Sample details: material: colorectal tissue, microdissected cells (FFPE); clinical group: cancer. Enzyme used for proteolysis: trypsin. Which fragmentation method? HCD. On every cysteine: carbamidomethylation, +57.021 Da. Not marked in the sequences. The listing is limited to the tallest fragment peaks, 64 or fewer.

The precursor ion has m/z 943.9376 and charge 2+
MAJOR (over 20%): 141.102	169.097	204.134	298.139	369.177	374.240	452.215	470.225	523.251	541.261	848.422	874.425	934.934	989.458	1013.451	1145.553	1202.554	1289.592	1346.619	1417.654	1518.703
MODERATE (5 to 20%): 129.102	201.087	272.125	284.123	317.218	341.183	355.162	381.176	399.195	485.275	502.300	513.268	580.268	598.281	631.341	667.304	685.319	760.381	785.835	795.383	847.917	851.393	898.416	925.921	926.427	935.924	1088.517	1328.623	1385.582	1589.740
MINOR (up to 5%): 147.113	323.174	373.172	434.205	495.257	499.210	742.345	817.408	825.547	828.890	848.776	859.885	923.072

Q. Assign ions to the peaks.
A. y(1) +K at 147.113, y(2) +G at 204.134, y(3) +L at 317.218, y(4) +G at 374.240, y(5) +Q at 502.300, y(6) +E at 631.341, y(7) +E at 760.381, y(8) +G at 817.408, y(9) +G at 874.425, y(10) +N(deam) at 989.458, y(11) +V at 1088.517, y(12) +G at 1145.553, y(13) +G at 1202.554, y(14) +S at 1289.592, y(15) +G at 1346.619, y(16) +A at 1417.654, y(17) +T at 1518.703, y(18) +A at 1589.740, y(18)^2+ at 795.383, y(19)^2+ +E at 859.885, b(2) +PA at 169.097, b(3) +E at 298.139, b(4) +A at 369.177, b(5) +T at 470.225, b(6) +A at 541.261, b(7) +G at 598.281, b(8) +S at 685.319, b(9) +G at 742.345, b(11) +GV at 898.416, b(12) +N(deam) at 1013.451, b(16) at 1385.582, y(1)-H2O at 129.102, y(5)-NH3 at 485.275, y(15)-H2O at 1328.623, y(19)-NH3^2+ at 851.393, b(5)-H2O at 452.215, b(6)-H2O at 523.251, b(7)-H2O at 580.268, b(8)-H2O at 667.304, a(2) at 141.102, a(4) at 341.183, a(6) at 513.268, precursor-H2O^2+ at 934.934, AE internal at 201.087, AEA internal at 272.125, AEAT internal at 373.172

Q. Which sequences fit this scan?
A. PAEATAGSGGVN(deam)GGEEQGLGK (confident)

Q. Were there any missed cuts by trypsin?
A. None.

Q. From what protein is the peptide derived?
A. Heterogeneous nuclear ribonucleoprotein U-like protein 2 (HNRNPUL2, Q1KMD3), residues 131 to 151.

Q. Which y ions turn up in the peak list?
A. y1, y2, y3, y4, y5, y6, y7, y8, y9, y10, y11, y12, y13, y14, y15, y16, y17, y18 and y19.